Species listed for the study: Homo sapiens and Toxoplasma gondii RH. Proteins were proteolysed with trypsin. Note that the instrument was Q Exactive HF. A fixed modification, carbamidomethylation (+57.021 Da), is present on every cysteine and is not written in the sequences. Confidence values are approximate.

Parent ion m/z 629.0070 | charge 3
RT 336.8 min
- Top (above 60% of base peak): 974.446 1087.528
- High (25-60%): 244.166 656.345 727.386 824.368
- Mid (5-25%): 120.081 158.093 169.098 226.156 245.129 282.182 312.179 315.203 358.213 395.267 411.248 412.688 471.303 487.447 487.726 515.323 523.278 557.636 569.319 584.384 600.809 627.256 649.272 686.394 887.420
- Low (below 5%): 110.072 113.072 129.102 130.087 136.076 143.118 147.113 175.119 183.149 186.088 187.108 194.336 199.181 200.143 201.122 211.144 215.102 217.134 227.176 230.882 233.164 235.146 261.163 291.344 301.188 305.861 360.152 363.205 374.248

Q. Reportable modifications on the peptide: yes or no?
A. No, none to report.

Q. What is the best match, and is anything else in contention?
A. VDPFLLLLSCASSAVHR [0.99]

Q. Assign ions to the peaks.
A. 974.446 = y(9) | 1087.528 = y(10) | 656.345 = y(6) | 727.386 = y(7) | 887.420 = y(8) | 584.384 = int. PFLLL | 569.319 = y(5) | 158.093 = y(1)-NH3 | 358.213 = int. PFL | 600.809 = y(11)²⁺ | 557.636 = y(15)³⁺ | 487.726 = y(9)²⁺ | 411.248 = y(3) | 312.179 = y(2) | 245.129 = int. PF | 120.081 = imm F | 227.176 = int. LL | 217.134 = int. PF-CO | 199.181 = int. LL-CO | 215.102 = b(2) | 175.119 = y(1) | 201.122 = int. LS | 110.072 = imm H | 187.108 = a(2)